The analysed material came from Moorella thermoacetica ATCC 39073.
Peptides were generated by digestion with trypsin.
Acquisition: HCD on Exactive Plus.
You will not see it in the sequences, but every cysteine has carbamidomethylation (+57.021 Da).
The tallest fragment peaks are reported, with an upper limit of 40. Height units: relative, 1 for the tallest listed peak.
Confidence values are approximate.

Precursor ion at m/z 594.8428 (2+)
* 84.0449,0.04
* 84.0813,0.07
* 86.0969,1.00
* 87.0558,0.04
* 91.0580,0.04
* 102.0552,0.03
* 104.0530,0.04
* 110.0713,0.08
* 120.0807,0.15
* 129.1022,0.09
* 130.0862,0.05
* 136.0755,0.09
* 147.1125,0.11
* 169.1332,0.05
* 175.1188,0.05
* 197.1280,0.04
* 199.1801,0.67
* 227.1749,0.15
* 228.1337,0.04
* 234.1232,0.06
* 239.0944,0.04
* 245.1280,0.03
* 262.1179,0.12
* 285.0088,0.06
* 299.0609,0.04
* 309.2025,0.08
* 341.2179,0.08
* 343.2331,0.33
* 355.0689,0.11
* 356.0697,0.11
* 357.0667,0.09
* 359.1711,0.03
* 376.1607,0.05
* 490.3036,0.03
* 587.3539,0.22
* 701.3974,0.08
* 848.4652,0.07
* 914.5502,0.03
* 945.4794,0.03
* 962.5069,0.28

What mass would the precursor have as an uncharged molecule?
Evaluating 2 × (m/z − 1.00728) gives 1187.671 Da.

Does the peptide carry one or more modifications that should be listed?
The answer is no.

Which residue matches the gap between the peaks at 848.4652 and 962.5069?
The match is asparagine (N): gap 114.0417, residue mass 114.0429.

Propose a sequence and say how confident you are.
{"LINFNPFPVK": "very high"}

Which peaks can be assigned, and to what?
K-NH3 immonium = 84.0813 | L/I immonium = 86.0969 | N immonium = 87.0558 | F immonium = 120.0807 | y1-H2O = 129.1022 | y1-NH3 = 130.0862 | y1 = 147.1125 | internal-PV-CO = 169.1332 | internal-PV = 197.1280 | a2 = 199.1801 | b2 = 227.1749 | internal-IN = 228.1337 | internal-NF-CO = 234.1232 | internal-PF = 245.1280 | internal-NF = 262.1179 | b3 = 341.2179 | y3 = 343.2331 | internal-FNP = 359.1711 | internal-NFN = 376.1607 | y4 = 490.3036 | y5 = 587.3539 | y6 = 701.3974 | y7 = 848.4652 | y8-NH3 = 945.4794 | y8 = 962.5069